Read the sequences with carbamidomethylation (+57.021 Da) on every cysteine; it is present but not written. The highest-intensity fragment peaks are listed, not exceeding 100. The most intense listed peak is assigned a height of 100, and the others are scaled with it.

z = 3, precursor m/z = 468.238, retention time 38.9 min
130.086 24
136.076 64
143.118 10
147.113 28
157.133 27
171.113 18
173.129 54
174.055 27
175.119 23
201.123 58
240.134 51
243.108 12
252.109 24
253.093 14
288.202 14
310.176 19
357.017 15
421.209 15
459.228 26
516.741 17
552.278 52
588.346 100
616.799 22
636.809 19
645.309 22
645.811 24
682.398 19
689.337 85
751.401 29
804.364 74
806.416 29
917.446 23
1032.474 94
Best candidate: LGSLDIDHNQYK 99%
PTMs: none
Elemental formula: C61H95N17O21
Intensity explained: 73%
Marked peaks: 1032.474 -> y8, 689.337 -> y5, 804.364 -> y6, 136.076 -> imm Y, 201.123 -> int(SL), 173.129 -> int(SL-CO), 552.278 -> y4, 240.134 -> b3-H2O, 147.113 -> y1, 459.228 -> y7(2+), 252.109 -> int(HN), 130.086 -> y1-NH3, 645.811 -> y11(2+) M+1, 917.446 -> y7, 616.799 -> y10(2+), 645.309 -> y11(2+), 310.176 -> y2, 171.113 -> b2, 516.741 -> y8(2+), 421.209 -> y3-NH3, 253.093 -> int(DH), 243.108 -> int(NQ), 143.118 -> a2

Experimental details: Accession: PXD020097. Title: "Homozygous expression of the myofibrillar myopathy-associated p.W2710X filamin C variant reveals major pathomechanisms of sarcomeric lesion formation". The biological source of the sample is Mus musculus. Experimental condition: material: soleus muscle fiber sarcoplasm, laser-microdissected; extract: tryptic digest. Peptides were produced with trypsin as the protease. Acquired on Q Exactive.